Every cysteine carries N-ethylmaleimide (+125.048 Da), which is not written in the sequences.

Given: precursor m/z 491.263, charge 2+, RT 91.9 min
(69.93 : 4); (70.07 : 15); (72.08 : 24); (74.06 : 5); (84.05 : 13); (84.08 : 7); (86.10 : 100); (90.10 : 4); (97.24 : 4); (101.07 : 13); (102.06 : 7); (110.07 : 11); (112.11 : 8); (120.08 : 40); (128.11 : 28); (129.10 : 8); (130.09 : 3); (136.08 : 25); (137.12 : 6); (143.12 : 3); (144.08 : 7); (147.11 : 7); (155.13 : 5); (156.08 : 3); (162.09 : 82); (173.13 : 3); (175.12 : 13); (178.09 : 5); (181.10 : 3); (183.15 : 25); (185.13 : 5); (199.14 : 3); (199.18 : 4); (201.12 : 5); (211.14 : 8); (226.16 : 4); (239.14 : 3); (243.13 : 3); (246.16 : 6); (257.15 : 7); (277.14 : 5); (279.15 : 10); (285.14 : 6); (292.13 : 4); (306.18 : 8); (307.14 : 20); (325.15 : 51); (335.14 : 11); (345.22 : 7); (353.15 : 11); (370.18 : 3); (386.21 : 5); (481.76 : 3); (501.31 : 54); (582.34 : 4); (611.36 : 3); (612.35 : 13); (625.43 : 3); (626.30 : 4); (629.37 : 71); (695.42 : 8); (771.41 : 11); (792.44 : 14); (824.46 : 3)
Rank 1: [Acetyl]-FYQGVVAR
Probability correct: 80%
Not ruled out: other (prob. 20%)
Precursor neutral mass: 980.511 Da
Interpreted peaks:
- 162.09: a1
- 629.37: y6
- 501.31: y5
- 325.15: a2
- 120.08: immonium F
- 136.08: immonium Y
- 72.08: immonium V
- 792.44: y7
- 175.12: y1
- 84.05: immonium Q-NH3
- 612.35: y6-NH3
- 101.07: immonium Q
- 353.15: b2
- 335.14: b2-H2O
- 345.22: y3
- 246.16: y2
- 292.13: internal YQ
- 199.14: internal VV

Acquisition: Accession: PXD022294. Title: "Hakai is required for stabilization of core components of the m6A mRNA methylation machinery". Origin (species): Drosophila melanogaster. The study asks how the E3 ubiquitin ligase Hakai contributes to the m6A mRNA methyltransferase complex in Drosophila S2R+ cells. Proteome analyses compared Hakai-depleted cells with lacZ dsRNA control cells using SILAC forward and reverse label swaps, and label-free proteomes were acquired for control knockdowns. Sample conditions: strain: S2R+; material: cells; silac mix: Hakai knockdown (heavy) vs lacZ control knockdown (light), forward. Protease used: trypsin. The measurements used Q Exactive Plus as the mass spectrometer and HCD for fragmentation.